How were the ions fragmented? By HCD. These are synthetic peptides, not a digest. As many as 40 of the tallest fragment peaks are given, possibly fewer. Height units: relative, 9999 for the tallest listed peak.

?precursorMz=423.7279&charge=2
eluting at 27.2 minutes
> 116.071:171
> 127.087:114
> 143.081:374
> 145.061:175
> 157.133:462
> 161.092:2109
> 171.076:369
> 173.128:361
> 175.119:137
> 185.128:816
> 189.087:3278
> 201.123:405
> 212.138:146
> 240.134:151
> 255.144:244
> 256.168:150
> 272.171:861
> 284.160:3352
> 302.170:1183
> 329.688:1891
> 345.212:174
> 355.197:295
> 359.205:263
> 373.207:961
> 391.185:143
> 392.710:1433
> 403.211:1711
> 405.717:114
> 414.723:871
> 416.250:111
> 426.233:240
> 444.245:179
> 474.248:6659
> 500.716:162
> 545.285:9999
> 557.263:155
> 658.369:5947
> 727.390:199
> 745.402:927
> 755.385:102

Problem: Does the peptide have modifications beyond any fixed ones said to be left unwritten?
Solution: The answer is no.

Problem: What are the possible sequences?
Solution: TSLAAMPR [secure, 99%]

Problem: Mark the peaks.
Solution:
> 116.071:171 ?
> 127.087:114 ?
> 143.081:374 int. AA
> 145.061:175 ?
> 157.133:462 int. LA-28
> 161.092:2109 a(2)
> 171.076:369 b(2)-18
> 173.128:361 int. SL-28
> 175.119:137 y(1)
> 185.128:816 int. LA
> 189.087:3278 b(2)
> 201.123:405 int. SL
> 212.138:146 ?
> 240.134:151 ?
> 255.144:244 y(2)-17
> 256.168:150 ?
> 272.171:861 y(2)
> 284.160:3352 b(3)-18
> 302.170:1183 b(3)
> 329.688:1891 y(6)^2+
> 345.212:174 a(4)
> 355.197:295 b(4)-18
> 359.205:263 ?
> 373.207:961 b(4)
> 391.185:143 ?
> 392.710:1433 ?
> 403.211:1711 y(3)
> 405.717:114 ?
> 414.723:871 p-18^2+
> 416.250:111 a(5)
> 426.233:240 b(5)-18
> 444.245:179 b(5)
> 474.248:6659 y(4)
> 500.716:162 ?
> 545.285:9999 y(5)
> 557.263:155 ?
> 658.369:5947 y(6)
> 727.390:199 y(7)-18
> 745.402:927 y(7)
> 755.385:102 ?

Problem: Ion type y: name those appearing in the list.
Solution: y1, y2, y3, y4, y5, y6 and y7.

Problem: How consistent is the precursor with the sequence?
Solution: The computed m/z is 423.7287; the error is therefore -2.0 ppm.